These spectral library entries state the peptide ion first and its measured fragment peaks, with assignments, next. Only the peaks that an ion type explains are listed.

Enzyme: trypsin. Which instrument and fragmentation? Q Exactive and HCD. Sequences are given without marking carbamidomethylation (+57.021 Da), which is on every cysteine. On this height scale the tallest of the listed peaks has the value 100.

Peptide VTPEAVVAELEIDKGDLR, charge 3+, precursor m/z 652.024
171.113/6.6 = internal AV
173.129/39.1 = a2
175.119/14.0 = y1
199.108/26.1 = internal TP
201.087/4.9 = internal EA
201.124/28.9 = b2
215.139/12.3 = internal EL-28
225.124/4.5 = internal EL-18
227.103/34.6 = internal PE
243.134/5.8 = internal EL
270.181/4.9 = a3
288.203/89.1 = y2
298.140/34.7 = internal PEA
300.155/4.6 = internal EAV
397.208/28.7 = internal PEAV
460.252/8.5 = y4
496.279/11.5 = internal PEAVV
529.797/8.0 = y9(2+)
567.316/7.0 = internal PEAVVA
585.316/100.0 = y10-18(2+)
588.349/13.3 = y5
594.319/6.4 = y10(2+)
619.000/5.0 = y17(3+)
629.836/17.4 = y11(2+)
679.370/39.3 = y12(2+)
703.372/16.4 = y6
728.906/19.0 = y13(2+)
764.423/56.6 = y14(2+)
816.461/11.0 = y7
828.945/26.7 = y15(2+)
877.470/61.0 = y16(2+)
927.990/4.4 = y17(2+)
945.500/20.2 = y8
1058.585/13.2 = y9
1187.624/9.4 = y10
1240.656/7.1 = y11-18
1241.643/4.7 = y11-17
1258.668/19.3 = y11
1357.728/11.6 = y12
Confidence: 99%

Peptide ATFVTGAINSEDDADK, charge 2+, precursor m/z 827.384
120.081/50.1 = Imm-F
129.102/3.2 = y1-18
145.097/3.3 = a2
147.112/3.5 = y1
155.081/3.2 = b2-18
173.092/6.5 = b2
201.123/6.1 = internal VT
219.149/17.5 = internal FV-28
230.114/3.5 = internal TGA
247.144/7.0 = internal FV
249.123/4.9 = internal TF
262.139/4.5 = y2
302.150/81.2 = b3-18
320.161/29.1 = b3
330.183/4.9 = internal TFV-18
333.178/3.9 = y3
348.192/10.0 = internal TFV
360.102/6.0 = internal EDD
391.234/16.3 = a4
419.229/16.6 = b4
448.205/7.3 = y4
502.267/7.3 = b5-18
520.277/9.7 = b5
559.289/4.8 = b6-18
563.230/7.7 = y5
577.296/3.7 = b6
618.269/6.4 = y12(2+)
630.328/8.1 = b7-18
648.335/8.7 = b7
692.273/5.6 = y6
732.336/3.9 = y14-18(2+)
743.408/3.7 = b8-18
779.304/15.2 = y7
818.373/4.2 = prec-18(2+)
876.322/5.3 = y8-17
893.348/42.1 = y8
1006.432/36.5 = y9
1077.468/19.9 = y10
1117.466/3.5 = y11-17
1134.491/72.3 = y11
1217.523/4.2 = y12-18
1218.515/4.6 = y12-17
1235.539/100.0 = y12
1334.606/16.3 = y13
1481.671/4.8 = y14
Confidence: 99%

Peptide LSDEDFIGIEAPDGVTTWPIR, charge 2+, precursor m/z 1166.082
175.119/7.3 = y1
360.104/5.3 = internal DED
376.187/5.1 = internal DFI
385.256/30.2 = y3
445.196/4.3 = b4
447.136/7.9 = internal SDED
505.230/4.0 = internal EDFI
507.173/4.9 = internal DEDF
542.211/8.9 = b5-18
560.222/12.0 = b5
571.338/9.2 = y4
672.385/5.1 = y5
679.293/9.1 = a6
689.276/13.2 = b6-18
707.288/29.5 = b6
773.433/13.3 = y6
792.378/7.5 = a7
802.361/6.4 = b7-18
820.372/15.0 = b7
849.399/4.2 = a8
859.380/7.0 = b8-18
877.393/15.6 = b8
929.522/21.0 = y8
972.470/3.9 = b9-18
990.479/7.9 = b9
1119.523/5.2 = b10
1141.600/72.0 = y10
1190.555/5.0 = b11
1212.638/45.7 = y11
1341.681/69.8 = y12
1454.765/16.6 = y13
1511.786/100.0 = y14
1624.872/23.8 = y15
1771.941/5.2 = y16
Confidence: 99%